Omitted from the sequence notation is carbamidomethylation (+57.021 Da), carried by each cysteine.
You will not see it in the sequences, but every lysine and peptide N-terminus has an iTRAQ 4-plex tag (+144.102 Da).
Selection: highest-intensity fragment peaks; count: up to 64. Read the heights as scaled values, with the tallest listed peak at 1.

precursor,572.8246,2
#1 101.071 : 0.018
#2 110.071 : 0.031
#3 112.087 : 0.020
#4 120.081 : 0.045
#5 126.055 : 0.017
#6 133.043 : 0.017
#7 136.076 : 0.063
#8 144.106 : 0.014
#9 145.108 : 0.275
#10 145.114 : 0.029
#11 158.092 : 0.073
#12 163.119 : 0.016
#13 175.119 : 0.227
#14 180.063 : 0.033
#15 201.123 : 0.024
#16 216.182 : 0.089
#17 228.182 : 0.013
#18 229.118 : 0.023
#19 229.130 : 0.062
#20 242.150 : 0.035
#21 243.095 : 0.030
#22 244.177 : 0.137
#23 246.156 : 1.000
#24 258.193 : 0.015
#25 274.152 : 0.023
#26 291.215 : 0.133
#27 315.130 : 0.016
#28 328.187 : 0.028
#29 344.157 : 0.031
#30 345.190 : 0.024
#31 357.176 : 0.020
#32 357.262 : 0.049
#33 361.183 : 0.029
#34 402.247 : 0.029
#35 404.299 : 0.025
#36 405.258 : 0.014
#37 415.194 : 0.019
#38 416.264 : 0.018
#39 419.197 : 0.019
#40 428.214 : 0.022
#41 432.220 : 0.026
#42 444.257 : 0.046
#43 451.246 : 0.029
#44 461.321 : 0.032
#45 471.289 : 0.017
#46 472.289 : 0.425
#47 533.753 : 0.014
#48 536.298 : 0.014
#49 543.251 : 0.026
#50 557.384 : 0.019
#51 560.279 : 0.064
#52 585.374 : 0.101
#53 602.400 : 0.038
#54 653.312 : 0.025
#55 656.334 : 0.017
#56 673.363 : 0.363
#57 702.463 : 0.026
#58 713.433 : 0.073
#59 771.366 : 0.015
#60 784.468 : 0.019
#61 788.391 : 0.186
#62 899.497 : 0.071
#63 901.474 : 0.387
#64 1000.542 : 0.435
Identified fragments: 101.07 = imm Q, 112.09 = imm R-NH3, 145.11 = tag ion, 158.09 = y1-NH3+, 175.12 = y1+, 201.12 = internal LD-CO, 216.18 = a1+, 229.12 = internal LD, 229.13 = y2-NH3+, 242.15 = internal LQ, 244.18 = b1+, 246.16 = y2+, 315.13 = internal QAD, 344.16 = y3-NH3+, 357.18 = internal DLQ, 357.26 = b2+, 361.18 = y3+, 415.19 = y4-NH3+, 428.21 = internal DLQA, 432.22 = y4+, 472.29 = b3+, 543.25 = y5-NH3+, 560.28 = y5+, 585.37 = b4+, 656.33 = y6-NH3+, 673.36 = y6+, 713.43 = b5+, 771.37 = y7-NH3+, 784.47 = b6+, 788.39 = y7+, 899.50 = b7+, 901.47 = y8+
First choice: VLDLQADAR (very high, 99%)
Chemical formula: C46[13C]3H85N14[15N]O16
Calculated monoisotopic mass: 1143.6370 Da
Mass error: -2.0 ppm
Share of listed intensity explained: 75%
Bonds covered: 8 of 8
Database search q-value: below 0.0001
Protein match: Endoplasmic reticulum transmembrane helix translocase (Atp13a1, Q9EPE9)
Protein positions: 369-377
Protein's organism: Mus musculus
Measured neutral mass: 1143.635 Da
Order not shown by the fragments: none

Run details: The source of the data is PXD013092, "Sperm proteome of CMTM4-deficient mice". The sample derives from Mus musculus. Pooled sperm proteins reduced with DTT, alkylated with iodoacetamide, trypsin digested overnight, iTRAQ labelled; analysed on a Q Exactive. The enzyme used for digestion was trypsin. Acquisition instrument: Q Exactive.